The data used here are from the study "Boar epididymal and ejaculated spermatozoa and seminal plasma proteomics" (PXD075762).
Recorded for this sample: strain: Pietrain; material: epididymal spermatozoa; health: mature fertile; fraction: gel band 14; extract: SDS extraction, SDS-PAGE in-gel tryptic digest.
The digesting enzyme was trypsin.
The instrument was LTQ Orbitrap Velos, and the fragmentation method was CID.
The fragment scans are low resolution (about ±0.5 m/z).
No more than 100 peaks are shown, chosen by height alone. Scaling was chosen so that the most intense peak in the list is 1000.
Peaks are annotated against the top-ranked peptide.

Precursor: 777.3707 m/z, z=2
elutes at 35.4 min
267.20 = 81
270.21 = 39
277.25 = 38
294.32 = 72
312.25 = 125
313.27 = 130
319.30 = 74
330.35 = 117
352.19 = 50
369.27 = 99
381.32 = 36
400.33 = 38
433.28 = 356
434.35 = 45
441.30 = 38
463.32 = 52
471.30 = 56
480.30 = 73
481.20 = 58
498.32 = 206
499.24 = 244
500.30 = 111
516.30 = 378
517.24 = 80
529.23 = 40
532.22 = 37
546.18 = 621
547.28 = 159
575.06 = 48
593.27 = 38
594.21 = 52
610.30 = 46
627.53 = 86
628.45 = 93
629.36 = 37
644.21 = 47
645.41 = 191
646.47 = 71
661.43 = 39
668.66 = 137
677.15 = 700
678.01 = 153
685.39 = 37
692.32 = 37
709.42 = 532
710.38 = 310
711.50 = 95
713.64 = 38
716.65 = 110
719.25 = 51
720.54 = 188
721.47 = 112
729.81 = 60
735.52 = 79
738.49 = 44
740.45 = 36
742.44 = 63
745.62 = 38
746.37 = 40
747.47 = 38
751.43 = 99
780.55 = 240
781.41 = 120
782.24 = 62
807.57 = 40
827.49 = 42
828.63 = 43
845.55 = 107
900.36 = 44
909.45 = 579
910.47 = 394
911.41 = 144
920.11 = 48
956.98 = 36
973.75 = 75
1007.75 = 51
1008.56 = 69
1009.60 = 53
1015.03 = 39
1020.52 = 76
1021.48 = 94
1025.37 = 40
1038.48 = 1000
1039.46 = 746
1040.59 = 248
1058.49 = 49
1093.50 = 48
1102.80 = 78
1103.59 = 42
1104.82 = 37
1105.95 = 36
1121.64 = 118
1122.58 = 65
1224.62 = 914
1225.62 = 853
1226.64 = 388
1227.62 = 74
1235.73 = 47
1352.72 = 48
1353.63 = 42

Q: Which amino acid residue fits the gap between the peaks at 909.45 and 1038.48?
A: The observed gap, 129.03, agrees with the residue mass of glutamate (E), 129.04.

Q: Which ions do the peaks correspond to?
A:
319.30 y3 +SGR
433.28 y4 +N
546.18 y5 +I
709.42 y6 +Y
780.55 y7 +A
909.45 y8 +E
1038.48 y9 +E
1224.62 y10 +W
1352.72 y11 +K
677.15 y11(2+)
720.54 y12(2+) +S
330.35 b3 +NSK
516.30 b4 +W
645.41 b5 +E
845.55 b7 +EA
1008.56 b8 +Y
1121.64 b9 +I
1235.73 b10 +N
1020.52 y9-H2O
1021.48 y9-NH3
312.25 b3-H2O
313.27 b3-NH3
498.32 b4-H2O
499.24 b4-NH3
628.45 b5-NH3
827.49 b7-H2O
746.37 a6
434.35 y4 M+1
500.30 b4-NH3 M+1
517.24 b4 M+1
547.28 y5 M+1
629.36 b5-NH3 M+1
646.47 b5 M+1
710.38 y6 M+1
781.41 y7 M+1
910.47 y8 M+1
1009.60 b8 M+1
1039.46 y9 M+1
1122.58 b9 M+1
1225.62 y10 M+1
1353.63 y11 M+1

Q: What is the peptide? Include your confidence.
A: {"NSKWEEAYINSGR": "confident"}